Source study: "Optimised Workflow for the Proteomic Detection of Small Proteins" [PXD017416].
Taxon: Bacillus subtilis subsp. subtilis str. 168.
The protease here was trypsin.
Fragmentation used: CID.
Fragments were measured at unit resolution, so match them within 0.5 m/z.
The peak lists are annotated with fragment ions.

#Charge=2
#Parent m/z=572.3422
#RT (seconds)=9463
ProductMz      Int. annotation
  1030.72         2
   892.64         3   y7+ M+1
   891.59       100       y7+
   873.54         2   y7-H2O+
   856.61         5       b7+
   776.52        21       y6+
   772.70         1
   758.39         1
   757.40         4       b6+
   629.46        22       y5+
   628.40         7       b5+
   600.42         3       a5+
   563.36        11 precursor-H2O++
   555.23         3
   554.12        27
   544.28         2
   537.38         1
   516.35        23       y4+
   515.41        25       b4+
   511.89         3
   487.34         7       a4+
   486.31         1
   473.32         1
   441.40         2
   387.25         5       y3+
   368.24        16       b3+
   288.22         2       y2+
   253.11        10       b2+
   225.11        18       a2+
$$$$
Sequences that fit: {"(+26)-LLDFIEVLR": 0.85}
Modifications: an acetaldehyde adduct on the N-terminus
Theoretical neutral mass: 1142.6699 Da
Intensity explained: 87%
Taxon: Bacillus subtilis